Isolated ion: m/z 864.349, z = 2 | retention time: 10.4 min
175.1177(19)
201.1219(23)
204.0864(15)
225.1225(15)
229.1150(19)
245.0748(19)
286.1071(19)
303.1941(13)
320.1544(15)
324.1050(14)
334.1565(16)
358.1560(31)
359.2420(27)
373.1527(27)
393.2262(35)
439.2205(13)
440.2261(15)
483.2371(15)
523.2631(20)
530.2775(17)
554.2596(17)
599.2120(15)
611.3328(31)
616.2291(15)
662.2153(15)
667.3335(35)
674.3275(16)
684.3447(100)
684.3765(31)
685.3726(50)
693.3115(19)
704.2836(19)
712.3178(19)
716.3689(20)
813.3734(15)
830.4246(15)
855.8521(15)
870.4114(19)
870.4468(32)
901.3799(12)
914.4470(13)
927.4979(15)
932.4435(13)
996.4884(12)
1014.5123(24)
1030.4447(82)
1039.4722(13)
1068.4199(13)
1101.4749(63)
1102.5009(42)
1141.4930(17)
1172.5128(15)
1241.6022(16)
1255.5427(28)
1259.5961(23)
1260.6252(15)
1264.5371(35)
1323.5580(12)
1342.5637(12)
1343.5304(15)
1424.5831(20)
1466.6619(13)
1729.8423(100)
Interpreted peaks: y1+ = 175.1177; y3+ = 393.2262; y4+ = 530.2775; y6+ = 684.3447; y8+ = 870.4114; y9+ = 1030.4447; y10+ = 1101.4749; y11+ = 1264.5371; y12+ = 1424.5831; y6-NH3+ = 667.3335; y12-NH3++ = 704.2836; b3-H2O+ = 286.1071
Best candidate: DSTC(cam)YAC(cam)GEPGHFAR, 0.99
Modifications: carbamidomethylation on C4 and carbamidomethylation on C7 | Cleavages seen: 9 of 14 | Neutral mass: 1726.683 Da

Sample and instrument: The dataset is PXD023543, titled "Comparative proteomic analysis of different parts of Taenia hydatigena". Organism of origin: Taenia hydatigena. The study compares the proteomes of two parts of the larval cyst (Cysticercus tenuicollis) of the canine tapeworm Taenia hydatigena: the scolex (CS) and the cyst without the scolex (CWS). The cysts were collected from the mesentery of slaughtered sheep and profiled by label-free LC-MS/MS, with selected proteins validated by Western blotting. Cyst parts ground in liquid nitrogen with protease inhibitors, centrifuged, filtered; SDS-PAGE, gel bands in-gel digested; nanoLC-MS/MS on LTQ Orbitrap Velos, DDA top 8, HCD; Mascot search against Taenia solium database, iBAQ label-free quantification. Enzyme: trypsin.